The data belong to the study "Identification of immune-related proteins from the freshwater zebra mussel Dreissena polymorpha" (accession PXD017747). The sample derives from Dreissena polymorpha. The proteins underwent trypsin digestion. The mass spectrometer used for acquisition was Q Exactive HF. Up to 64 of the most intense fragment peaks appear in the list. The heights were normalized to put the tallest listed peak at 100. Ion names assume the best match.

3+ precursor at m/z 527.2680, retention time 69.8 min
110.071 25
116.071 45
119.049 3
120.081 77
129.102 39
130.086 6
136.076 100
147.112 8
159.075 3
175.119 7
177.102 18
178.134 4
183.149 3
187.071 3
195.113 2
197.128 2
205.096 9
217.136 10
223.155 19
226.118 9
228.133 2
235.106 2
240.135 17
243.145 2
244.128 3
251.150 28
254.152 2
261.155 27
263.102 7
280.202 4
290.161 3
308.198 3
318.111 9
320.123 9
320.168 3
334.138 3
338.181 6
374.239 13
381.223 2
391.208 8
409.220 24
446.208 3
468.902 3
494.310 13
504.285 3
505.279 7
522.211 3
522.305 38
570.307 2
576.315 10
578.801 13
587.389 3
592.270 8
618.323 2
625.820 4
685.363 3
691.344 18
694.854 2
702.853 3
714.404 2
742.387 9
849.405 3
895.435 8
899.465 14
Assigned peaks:
- 147.112: y1+
- 261.155: y2+
- 374.239: y3+
- 505.279: y4+
- 576.315: y5+
- 691.344: y6+
- 895.435: y8+
- 251.150: b2+
- 338.181: b3+
- 409.220: b4+
- 522.305: b5+
- 685.363: b6+
- 742.387: b7+
- 129.102: y1-H2O+
- 130.086: y1-NH3+
- 243.145: y2-H2O+
- 244.128: y2-NH3+
- 320.168: b3-H2O+
- 391.208: b4-H2O+
- 223.155: a2+
- 381.223: a4+
- 494.310: a5+
- 159.075: int. SA
- 177.102: int. GF-CO
- 187.071: int. DA
- 205.096: int. GF
- 228.133: int. IN
- 235.106: int. FD-CO
- 263.102: int. FD
- 318.111: int. DAM
- 320.123: int. GFD
- 334.138: int. FDA
- 110.071: imm H
- 120.081: imm F
- 136.076: imm Y
Call: HISALYGFDAMINK (prob. 99%)
Intensity explained: 76%
Protein match: C-type lectin domain-containing protein (DPMN_100969, A0A9D4R7X0)
Taxon: Dreissena polymorpha
Precursor neutral mass: 1578.782 Da
Residues the ladder does not order: H1-I2